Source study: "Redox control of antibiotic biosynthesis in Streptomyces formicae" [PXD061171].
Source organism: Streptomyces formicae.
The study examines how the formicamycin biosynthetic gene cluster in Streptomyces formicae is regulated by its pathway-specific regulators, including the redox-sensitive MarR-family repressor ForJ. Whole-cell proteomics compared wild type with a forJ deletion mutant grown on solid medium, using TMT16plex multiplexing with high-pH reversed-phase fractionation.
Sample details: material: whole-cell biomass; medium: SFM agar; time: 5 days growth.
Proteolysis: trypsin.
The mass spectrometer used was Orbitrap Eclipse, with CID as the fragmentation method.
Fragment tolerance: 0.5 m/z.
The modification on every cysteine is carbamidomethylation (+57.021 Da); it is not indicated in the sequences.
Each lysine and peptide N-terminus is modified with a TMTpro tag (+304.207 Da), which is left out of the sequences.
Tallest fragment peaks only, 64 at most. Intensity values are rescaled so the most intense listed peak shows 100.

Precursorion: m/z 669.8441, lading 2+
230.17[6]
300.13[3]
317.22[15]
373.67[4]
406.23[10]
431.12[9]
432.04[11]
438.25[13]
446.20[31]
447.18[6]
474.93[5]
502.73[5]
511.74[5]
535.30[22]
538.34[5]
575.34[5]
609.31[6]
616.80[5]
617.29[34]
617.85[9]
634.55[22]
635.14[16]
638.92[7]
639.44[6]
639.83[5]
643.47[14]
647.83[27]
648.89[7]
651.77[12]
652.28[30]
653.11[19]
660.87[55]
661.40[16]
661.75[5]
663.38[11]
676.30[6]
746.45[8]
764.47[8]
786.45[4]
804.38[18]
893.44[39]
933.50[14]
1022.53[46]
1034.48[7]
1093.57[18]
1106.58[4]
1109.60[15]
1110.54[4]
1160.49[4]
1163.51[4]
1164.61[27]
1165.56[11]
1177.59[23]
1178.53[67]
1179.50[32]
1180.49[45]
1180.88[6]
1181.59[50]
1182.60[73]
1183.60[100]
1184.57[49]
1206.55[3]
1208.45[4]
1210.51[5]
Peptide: TEQTEEAAR, probability 99%
Modifications: only the fixed ones
Chemical formula: C48[13C]7H92N14[15N]2O22
Theoretical neutral mass: 1337.6748 Da
Mass error: -0.8 ppm
Explained intensity: 31%
Organism: Streptomyces formicae
Residues the ladder does not order: none
Ion assignments: 317.22 y3; 446.20 y4; 575.34 y5; 676.30 y6; 804.38 y7; 933.50 y8; 406.23 b1; 535.30 b2; 663.38 b3; 764.47 b4; 893.44 b5; 1022.53 b6; 1093.57 b7; 1164.61 b8; 300.13 y3-NH3; 786.45 y7-H2O; 746.45 b4-H2O; 660.87 precursor-H2O^2; 447.18 y4 isotope; 1165.56 b8 isotope